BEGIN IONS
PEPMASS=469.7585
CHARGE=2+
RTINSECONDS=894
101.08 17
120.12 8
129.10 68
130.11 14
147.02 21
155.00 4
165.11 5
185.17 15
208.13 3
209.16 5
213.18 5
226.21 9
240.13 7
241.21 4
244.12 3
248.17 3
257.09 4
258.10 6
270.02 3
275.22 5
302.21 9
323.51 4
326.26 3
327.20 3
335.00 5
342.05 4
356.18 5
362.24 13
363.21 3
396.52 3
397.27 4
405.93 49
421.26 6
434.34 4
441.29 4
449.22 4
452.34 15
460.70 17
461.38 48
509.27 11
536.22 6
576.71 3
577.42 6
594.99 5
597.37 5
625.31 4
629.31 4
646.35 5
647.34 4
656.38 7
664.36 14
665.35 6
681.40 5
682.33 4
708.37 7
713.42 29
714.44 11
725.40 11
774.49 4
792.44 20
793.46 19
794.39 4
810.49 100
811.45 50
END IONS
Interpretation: KPGFFSQK
Certainty: confident, 99%
Could also be: n/a
Modified residues: none
Chemical formula: C45H67N11O11
Organism: Ruminiclostridium cellulolyticum
Peptide ends: one end was not made by the enzyme
What each peak is: 101.08 a1; 120.12 imm F; 129.10 y1-H2O; 147.02 y1; 208.13 b2-H2O; 209.16 b2-NH3; 226.21 b2; 275.22 y2; 362.24 y3; 363.21 y3 iso1; 405.93 y7(2+); 460.70 p-H2O(2+); 509.27 y4; 577.42 b5; 646.35 b6-H2O; 656.38 y5; 664.36 b6; 665.35 b6 iso1; 713.42 y6; 714.44 y6 iso1; 774.49 b7-H2O; 792.44 b7; 810.49 y7; 811.45 y7 iso1

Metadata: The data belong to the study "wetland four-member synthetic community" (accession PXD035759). Cell pellets lysed in SDS/DTT buffer at 60 °C, TCA/acetone precipitation, filter-aided sample preparation with Trypsin/LysC digestion; 2D-LC-MS/MS, label-free, on an Orbitrap instrument. Recorded for this sample: organism: Ruminiclostridium cellulolyticum + Desulfovibrio vulgaris + Methanospirillum hungatei + Methanosaeta concilii; strain: H10 + Hildenborough + JF-1 + GP6; material: cells (quad-culture cell pellet); medium: modified VM medium with 10 g/L cellulose. Digest: trypsin. Fragment spectra were generated by HCD and measured on LTQ Orbitrap Elite. MS2 resolution: low (0.5 m/z tolerance).